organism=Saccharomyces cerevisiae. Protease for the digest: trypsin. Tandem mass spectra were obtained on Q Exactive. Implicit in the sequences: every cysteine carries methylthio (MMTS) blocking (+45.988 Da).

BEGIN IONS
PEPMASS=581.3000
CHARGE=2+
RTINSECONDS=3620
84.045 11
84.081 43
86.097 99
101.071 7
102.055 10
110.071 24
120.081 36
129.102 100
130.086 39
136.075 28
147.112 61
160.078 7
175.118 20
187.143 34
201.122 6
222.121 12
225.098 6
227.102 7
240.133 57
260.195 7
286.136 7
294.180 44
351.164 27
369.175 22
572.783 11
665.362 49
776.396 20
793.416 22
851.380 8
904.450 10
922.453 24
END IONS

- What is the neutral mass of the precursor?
  Taking the proton mass 1.00728 off the m/z and then multiplying by 2 gives 1160.585 Da.

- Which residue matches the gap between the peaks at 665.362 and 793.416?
  gap=128.054; residue=glutamine (Q); residue mass=128.059

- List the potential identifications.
  [Gln->pyro-Glu]-QKEQGNSLFK, very strong, 99%

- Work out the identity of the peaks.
  - y1-H2O, 129.10
- imm(L/I), 86.10
- y1, 147.11
- b2, 240.13
- y6, 665.36
- y2, 294.18
- imm(K-NH3), 84.08
- y1-NH3, 130.09
- imm(F), 120.08
- b3-H2O, 351.16
- y8, 922.45
- y7, 793.42
- b3, 369.18
- y7-NH3, 776.40
- b2-H2O, 222.12
- parent-NH3^2+, 572.78
- a1, 84.05
- y8-H2O, 904.45
- imm(E), 102.06
- b8-NH3, 851.38
- imm(Q), 101.07
- internal-SL, 201.12